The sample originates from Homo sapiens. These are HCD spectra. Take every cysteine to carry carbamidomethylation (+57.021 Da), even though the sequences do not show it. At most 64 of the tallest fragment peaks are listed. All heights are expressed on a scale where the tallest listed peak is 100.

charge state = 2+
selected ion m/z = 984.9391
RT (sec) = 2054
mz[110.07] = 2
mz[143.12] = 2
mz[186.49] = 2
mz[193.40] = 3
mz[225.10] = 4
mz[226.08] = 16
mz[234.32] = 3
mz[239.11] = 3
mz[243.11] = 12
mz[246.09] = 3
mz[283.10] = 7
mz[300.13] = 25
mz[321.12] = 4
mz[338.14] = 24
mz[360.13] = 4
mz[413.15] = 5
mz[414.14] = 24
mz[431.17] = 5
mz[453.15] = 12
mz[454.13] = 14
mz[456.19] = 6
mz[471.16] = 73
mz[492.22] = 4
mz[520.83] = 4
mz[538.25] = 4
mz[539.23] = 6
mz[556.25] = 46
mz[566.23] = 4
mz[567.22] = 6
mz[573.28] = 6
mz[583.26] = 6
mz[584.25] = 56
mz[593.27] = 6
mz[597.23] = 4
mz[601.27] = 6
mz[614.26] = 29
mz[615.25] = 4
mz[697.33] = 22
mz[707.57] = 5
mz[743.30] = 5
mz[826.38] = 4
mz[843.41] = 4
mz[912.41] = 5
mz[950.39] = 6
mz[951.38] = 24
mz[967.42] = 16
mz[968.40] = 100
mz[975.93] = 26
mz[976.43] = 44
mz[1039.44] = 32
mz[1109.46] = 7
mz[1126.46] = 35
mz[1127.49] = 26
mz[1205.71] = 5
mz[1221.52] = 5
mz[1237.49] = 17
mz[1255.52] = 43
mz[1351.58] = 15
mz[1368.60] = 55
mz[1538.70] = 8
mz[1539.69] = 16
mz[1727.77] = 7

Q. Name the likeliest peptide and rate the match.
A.
#1 QNGMGIIESAPQEHTNNE (firm, 99%)

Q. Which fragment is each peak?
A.
110.07 → imm H
225.10 → b2-H2O
226.08 → b2-NH3
239.11 → HT internal
243.11 → b2
246.09 → GMG internal
283.10 → b3-NH3
300.13 → b3
360.13 → NGMG internal
413.15 → b4-H2O
414.14 → b4-NH3
431.17 → b4
471.16 → b5-NH3
492.22 → PQEH internal
573.28 → a6
583.26 → b6-H2O
584.25 → b6-NH3
593.27 → PQEHT internal
601.27 → b6
614.26 → y5
697.33 → b7-NH3
950.39 → y8-H2O
951.38 → y8-NH3
968.40 → y8
975.93 → precursor-H2O++
976.43 → precursor-H2O++ isotope
1039.44 → y9
1237.49 → y11-H2O
1255.52 → y11
1368.60 → y12
1538.70 → y14